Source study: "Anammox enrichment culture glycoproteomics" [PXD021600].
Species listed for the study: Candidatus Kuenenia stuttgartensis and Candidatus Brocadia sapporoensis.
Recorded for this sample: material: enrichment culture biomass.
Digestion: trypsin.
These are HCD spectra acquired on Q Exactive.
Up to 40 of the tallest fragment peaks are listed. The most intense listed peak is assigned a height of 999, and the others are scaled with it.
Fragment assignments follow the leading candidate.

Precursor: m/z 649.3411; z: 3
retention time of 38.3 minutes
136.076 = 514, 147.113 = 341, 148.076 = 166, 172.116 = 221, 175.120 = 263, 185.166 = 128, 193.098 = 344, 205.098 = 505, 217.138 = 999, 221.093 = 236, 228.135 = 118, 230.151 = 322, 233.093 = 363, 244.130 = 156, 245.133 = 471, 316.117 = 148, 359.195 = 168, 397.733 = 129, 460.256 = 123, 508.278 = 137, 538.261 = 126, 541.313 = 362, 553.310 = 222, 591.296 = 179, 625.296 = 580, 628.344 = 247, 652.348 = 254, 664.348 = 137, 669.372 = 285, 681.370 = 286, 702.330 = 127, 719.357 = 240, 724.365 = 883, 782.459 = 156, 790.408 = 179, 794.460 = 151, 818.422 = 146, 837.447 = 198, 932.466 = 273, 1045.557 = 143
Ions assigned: y1+ 147.11 | y4+ 460.26 | y5+ 591.30 | y6+ 719.36 | y7+ 818.42 | y8+ 932.47 | y9+ 1045.56 | b2+ 230.15 | b3+ 359.20 | y6-NH3+ 702.33 | b12-H2O++ 669.37
Assignment: TKEGEIDKLNVQMNQAK (0.99)
PTMs: none
Calculated mass: 1944.9939 Da
Precursor error: +3.9 ppm
Matched intensity: 21%
Protein: Zinc ribbon domain protein (KsCSTR_46720, Q1PW64)
Protein positions: 69-85